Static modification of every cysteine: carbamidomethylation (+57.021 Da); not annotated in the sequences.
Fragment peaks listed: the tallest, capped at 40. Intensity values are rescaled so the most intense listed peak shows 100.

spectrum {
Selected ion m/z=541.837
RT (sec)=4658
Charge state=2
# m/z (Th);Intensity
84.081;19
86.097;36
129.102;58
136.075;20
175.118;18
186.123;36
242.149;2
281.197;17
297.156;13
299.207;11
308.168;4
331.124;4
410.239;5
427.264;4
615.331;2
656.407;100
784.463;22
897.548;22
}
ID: GKLQPGITLR
Estimated confidence: 0.90
Alternative assignments: none close
PTMs: none; Chemical formula: C48H87N15O13; Calculated mass: 1081.6608 Da; Source protein: Aconitate hydratase B (acnB, Q88KF1); Taxon: Pseudomonas putida; Precursor neutral mass: 1081.659 Da; Stretches of unproven order: G1-K2, P5-L9
Assigned peaks:
84.081 imm. K-NH3
86.097 imm. L/I
175.118 y(1)
186.123 b(2)
242.149 LQ internal
281.197 b(3)-H2O
299.207 b(3)
410.239 b(4)-NH3
427.264 b(4)
656.407 y(6)
784.463 y(7)
897.548 y(8)

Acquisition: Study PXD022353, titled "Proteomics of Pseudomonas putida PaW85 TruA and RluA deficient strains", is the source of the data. This one is from Pseudomonas putida KT2440. Proteolytic enzyme: trypsin. Measurements were performed with LTQ Orbitrap XL as the instrument.